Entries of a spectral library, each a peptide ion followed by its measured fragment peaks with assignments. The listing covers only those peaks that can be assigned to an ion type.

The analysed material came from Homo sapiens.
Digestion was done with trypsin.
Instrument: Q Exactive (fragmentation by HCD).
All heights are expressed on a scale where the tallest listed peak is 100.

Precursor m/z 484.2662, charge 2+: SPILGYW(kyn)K
70.066   44 "imm(P)"
84.082   6 "imm(K-NH3)"
86.097   100 "imm(L/I)"
129.103   12 "y1-H2O"
130.086   7 "y1-NH3"
136.076   11 "imm(Y)"
147.113   16 "y1"
157.097   59 "a2"
183.149   31 "internal PI-CO"
185.092   53 "b2"
193.098   8 "internal GY-CO"
199.181   8 "internal IL-CO"
211.144   17 "internal PI"
221.092   10 "internal GY"
227.176   5 "internal IL"
280.165   9 "b3-H2O"
284.196   3 "internal ILG"
298.176   32 "b3"
320.160   15 "y2-NH3"
324.227   5 "internal PIL"
334.175   5 "internal LGY"
337.187   18 "y2"
354.146   5 "internal YW(kyn)"
383.265   5 "a4"
411.167   3 "internal GYW(kyn)"
411.261   8 "b4"
440.750   22 "y7 2+"
468.280   3 "b5"
500.249   7 "y3"
524.250   5 "internal LGYW(kyn)"
539.265   4 "y4-H2O"
557.272   49 "y4"
670.356   69 "y5"
783.440   35 "y6"
880.492   3 "y7"
Confidence in the match: good